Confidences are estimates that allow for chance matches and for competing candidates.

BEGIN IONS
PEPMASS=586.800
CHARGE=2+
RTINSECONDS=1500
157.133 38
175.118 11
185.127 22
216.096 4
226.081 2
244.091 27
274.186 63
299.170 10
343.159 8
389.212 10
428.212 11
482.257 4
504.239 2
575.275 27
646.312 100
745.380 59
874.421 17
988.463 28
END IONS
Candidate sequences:
1. ALNEVAADDVR (confidence 99%)
Modifications: none; Calculated mass: 1171.5833 Da; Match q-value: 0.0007; Precursor neutral mass: 1171.585 Da; Residues the ladder does not order: A1-L2
Ion assignments: a2 (157.133) | y1 (175.118) | b2 (185.127) | int. NE-CO (216.096) | int. NE-H2O (226.081) | int. NE (244.091) | y2 (274.186) | b3 (299.170) | int. NEV (343.159) | y3 (389.212) | b4 (428.212) | y4 (504.239) | y5 (575.275) | y6 (646.312) | y7 (745.380) | y8 (874.421) | y9 (988.463)

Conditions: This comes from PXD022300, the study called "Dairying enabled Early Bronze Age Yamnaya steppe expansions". Sample conditions: organism: Homo sapiens; material: dental calculus (ancient). Digested with trypsin. The spectra were recorded on Q Exactive HF.